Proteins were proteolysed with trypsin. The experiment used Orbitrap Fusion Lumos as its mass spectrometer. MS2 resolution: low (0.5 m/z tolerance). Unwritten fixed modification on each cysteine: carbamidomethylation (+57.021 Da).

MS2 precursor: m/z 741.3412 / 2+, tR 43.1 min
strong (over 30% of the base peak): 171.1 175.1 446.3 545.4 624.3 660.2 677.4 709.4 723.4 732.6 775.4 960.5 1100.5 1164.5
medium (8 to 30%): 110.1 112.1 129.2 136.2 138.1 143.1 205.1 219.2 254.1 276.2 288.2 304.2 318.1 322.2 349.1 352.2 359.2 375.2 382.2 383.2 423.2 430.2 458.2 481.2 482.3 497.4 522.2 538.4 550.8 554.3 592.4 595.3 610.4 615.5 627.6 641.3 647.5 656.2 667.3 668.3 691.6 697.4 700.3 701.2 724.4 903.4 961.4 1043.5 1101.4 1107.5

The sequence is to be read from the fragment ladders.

Converting the precursor at m/z 741.3412 (2+) to neutral mass gives 1480.668 Da.

y series, reading in from the C-terminus, initial value water plus a proton (19.018):
y1 175.1: +156.1 = R
y2 288.2: +113.1 = L/I
y3 359.2: +71.0 = A
y4 446.3: +87.1 = S
y5 545.4: +99.1 = V
y6 660.2: +114.8 = D
y7 775.4: +115.2 = D
y8 903.4: +128.0 = K/Q
y9 960.5: +57.1 = G
y10 1107.5: +147.0 = possibly F, or M(+15.99)
y11 1164.5: +57.0 = G
From the last y ion up to MH+: 317.2 = maybe M + W; order not shown

Series: b; read from: N-terminus; start: a proton (1.007):
b2 171.1: +170.1 = maybe A + V, or G + L/I; order not shown
b3 318.1: +147.0 = possibly F, or M(+15.99)
b4 375.2: +57.1 = G
b5 522.2: +147.0 = possibly F, or M(+15.99)

The steps fix <gap 170.1><gap 147.0>G<gap 147.0>G(K/Q)DDVSALR, where a mass stands for residues that they leave open. L stands for leucine or isoleucine, which have the same mass.

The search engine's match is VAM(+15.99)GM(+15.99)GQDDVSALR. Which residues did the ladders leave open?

VA accounts for the 170.1 gap (calc. 170.106).
M(+15.99) accounts for the 147.0 gap (calc. 147.035).
M(+15.99) accounts for the 147.0 gap (calc. 147.035).
Total: 1480.665 Da calculated, 1480.668 Da from the precursor.

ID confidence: almost certain
Labelled peaks: 143.1 -> a2 | 171.1 -> b2 | 175.1 -> y1 | 288.2 -> y2 | 318.1 -> b3 | 359.2 -> y3 | 375.2 -> b4 | 446.3 -> y4 | 522.2 -> b5 | 545.4 -> y5 | 554.3 -> y10++ | 656.2 -> y12++ | 660.2 -> y6 | 732.6 -> prec-H2O++ | 775.4 -> y7 | 903.4 -> y8 | 960.5 -> y9 | 961.4 -> y9 13C | 1107.5 -> y10 | 1164.5 -> y11